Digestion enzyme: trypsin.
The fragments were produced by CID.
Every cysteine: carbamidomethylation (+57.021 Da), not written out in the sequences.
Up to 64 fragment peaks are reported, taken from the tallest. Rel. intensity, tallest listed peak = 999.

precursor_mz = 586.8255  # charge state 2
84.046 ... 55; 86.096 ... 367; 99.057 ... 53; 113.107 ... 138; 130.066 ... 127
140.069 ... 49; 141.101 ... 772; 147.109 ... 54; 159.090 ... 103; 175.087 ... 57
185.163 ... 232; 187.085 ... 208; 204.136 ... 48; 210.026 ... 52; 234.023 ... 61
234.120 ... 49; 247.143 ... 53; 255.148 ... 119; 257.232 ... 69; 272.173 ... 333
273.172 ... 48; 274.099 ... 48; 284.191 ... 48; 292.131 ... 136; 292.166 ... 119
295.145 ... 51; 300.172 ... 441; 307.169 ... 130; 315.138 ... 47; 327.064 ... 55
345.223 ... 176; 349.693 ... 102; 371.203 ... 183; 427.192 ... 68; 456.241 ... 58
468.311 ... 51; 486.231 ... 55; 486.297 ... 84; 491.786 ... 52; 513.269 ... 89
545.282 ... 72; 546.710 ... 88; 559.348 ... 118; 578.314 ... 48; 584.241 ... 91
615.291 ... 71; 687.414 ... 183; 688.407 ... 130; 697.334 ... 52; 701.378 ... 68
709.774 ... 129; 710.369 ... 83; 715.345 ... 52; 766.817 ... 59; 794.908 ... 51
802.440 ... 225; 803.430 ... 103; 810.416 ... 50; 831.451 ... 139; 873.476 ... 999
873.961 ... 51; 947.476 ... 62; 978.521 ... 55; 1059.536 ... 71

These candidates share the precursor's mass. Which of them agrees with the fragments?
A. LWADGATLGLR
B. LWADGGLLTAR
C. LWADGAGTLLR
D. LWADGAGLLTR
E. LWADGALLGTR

A, namely LWADGATLGLR. Matched b and y ions per candidate: 9 for A, 6 for B, 7 for C, 7 for D and 7 for E.

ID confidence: 0.99
Marked peaks: 86.096 immonium L/I | 159.090 immonium W | 272.173 a2 | 300.172 b2 | 345.223 y3 | 371.203 b3 | 486.231 b4 | 559.348 y5 | 578.314 precursor-NH3 2+ | 687.414 y7 | 697.334 b7-H2O | 715.345 b7 | 802.440 y8 | 810.416 b8-H2O | 873.476 y9